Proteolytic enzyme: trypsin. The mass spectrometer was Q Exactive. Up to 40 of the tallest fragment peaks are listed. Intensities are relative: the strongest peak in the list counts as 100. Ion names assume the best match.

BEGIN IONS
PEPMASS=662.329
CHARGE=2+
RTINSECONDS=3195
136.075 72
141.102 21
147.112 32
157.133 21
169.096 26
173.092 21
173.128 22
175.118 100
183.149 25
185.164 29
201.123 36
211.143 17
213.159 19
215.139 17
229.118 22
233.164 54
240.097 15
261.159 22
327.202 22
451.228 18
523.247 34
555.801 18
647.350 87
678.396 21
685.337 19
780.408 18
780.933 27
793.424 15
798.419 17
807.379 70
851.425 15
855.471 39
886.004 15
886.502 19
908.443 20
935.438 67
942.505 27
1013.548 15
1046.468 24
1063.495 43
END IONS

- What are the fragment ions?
  y1+ +R = 175.118, y3+ +FE = 451.228, y5+ +PV = 647.350, y6+ +C(+57.02) = 807.379, y7+ +Q = 935.438, y8+ +Q = 1063.495, b2+ +FL = 261.159, y8-NH3+ = 1046.468, y8-H2O++ = 523.247, a2+ = 233.164

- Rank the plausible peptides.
  1. FLQQC(+57.02)PVFER (0.99)

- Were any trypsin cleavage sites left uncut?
  No.

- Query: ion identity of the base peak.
  m/z 175.118 represents y1+, namely the last residue (R), charge 1+.